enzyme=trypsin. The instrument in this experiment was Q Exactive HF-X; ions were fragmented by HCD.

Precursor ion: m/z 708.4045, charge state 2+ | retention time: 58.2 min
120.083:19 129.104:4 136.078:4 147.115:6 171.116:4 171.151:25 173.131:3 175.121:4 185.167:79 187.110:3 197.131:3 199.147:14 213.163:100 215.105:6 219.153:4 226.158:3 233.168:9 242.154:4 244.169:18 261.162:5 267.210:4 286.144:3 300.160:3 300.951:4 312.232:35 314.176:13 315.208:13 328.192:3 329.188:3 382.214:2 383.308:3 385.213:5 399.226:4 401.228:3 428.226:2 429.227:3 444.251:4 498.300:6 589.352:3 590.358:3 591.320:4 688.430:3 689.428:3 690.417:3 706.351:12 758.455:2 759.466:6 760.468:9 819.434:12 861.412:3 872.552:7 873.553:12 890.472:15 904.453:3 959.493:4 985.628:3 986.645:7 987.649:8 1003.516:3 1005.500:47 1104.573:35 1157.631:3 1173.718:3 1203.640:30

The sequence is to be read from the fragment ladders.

The precursor ion at m/z 708.4045 carries charge 2+, so its neutral mass is 1414.794 Da.

Take water plus a proton (19.018) as the start and read the y series from the C-terminus:
y1 147.115: +128.097 = K
y2 244.169: +97.054 = P
y3 315.208: +71.039 = A
y4 444.251: +129.043 = E
y5 591.320: +147.069 = F
y6 706.351: +115.031 = maybe D
y7 819.434: +113.083 = L/I
y8 890.472: +71.038 = A
y9 1005.500: +115.028 = D
y10 1104.573: +99.073 = V
y11 1203.640: +99.067 = V
Subtracting the last y ion from MH+: 212.16 = possibly L/I + V

b ions, from the N-terminus, starting at a proton (1.007):
b2 213.163: +212.156 = possibly L/I + V
b3 312.232: +99.069 = V

The steps fix <gap 212.156>VVDAL<gap 115.031>FEAPK, where a mass stands for residues that they leave open. L is written for L/I.

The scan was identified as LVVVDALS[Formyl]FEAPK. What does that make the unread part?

LV weighs 212.152, for the gap of 212.156.
S[Formyl] weighs 115.027, for the gap of 115.031.
The whole peptide comes to 1414.771 Da, against 1414.794 measured.

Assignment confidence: 90%
Matched peaks: 213.16 = b2+, 185.17 = a2+, 1005.50 = y9+, 1104.57 = y10+, 312.23 = b3+, 1203.64 = y11+, 171.15 = int. VV-CO, 120.08 = immonium F, 244.17 = y2+, 890.47 = y8+, 199.15 = int. VV, 314.18 = int. VVD, 315.21 = y3+, 819.43 = y7+, 706.35 = y6+, 215.11 = int. VD, 147.12 = y1+, 385.21 = int. VVDA, 399.23 = int. VDAL, 129.10 = y1-H2O+, 444.25 = y4+, 591.32 = y5+, 300.16 = int. DAL, 286.14 = int. VDA, 187.11 = int. VD-CO, 226.16 = y2-H2O+